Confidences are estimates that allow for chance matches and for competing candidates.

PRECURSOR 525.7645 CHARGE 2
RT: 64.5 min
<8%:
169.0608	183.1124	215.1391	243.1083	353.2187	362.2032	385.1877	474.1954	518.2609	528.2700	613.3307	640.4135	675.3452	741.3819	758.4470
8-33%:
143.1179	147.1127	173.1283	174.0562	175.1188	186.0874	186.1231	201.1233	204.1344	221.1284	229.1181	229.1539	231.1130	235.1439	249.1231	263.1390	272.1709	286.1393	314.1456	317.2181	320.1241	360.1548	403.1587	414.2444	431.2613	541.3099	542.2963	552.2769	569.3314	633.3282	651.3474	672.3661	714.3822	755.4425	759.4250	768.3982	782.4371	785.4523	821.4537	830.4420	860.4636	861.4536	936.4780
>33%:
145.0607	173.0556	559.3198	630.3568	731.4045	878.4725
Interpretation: [Carbamyl]-EFTAQNLGK, probability 99%
Modifications: carbamylation on the N-terminus | Calculated mass: 1049.5142 Da | Error: +0.3 ppm | Bond coverage: 8 of 8 | Protein's organism: Homo sapiens
Interpreted peaks: y1+ at 147.1127; y2+ at 204.1344; y3+ at 317.2181; y4+ at 431.2613; y5+ at 559.3198; y6+ at 630.3568; y7+ at 731.4045; y8+ at 878.4725; b1+ at 173.0556; b2+ at 320.1241; y2-H2O+ at 186.1231; y5-NH3+ at 542.2963; y6-NH3+ at 613.3307; y7-NH3+ at 714.3822; y8-H2O+ at 860.4636; y8-NH3+ at 861.4536; b3-H2O+ at 403.1587; b4-H2O+ at 474.1954; a1+ at 145.0607; internal FT-CO at 221.1284; internal FT-H2O at 231.1130; internal QN at 243.1083; internal FT at 249.1231; internal AQN at 314.1456

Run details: The origin of the sample is Homo sapiens. Conditions of this sample: strain: NB4; material: cells; medium: RPMI-1640; method: label-free nanoLC-MS/MS, Q Exactive, Top10 HCD. Proteins were subjected to digestion with trypsin. These are HCD spectra.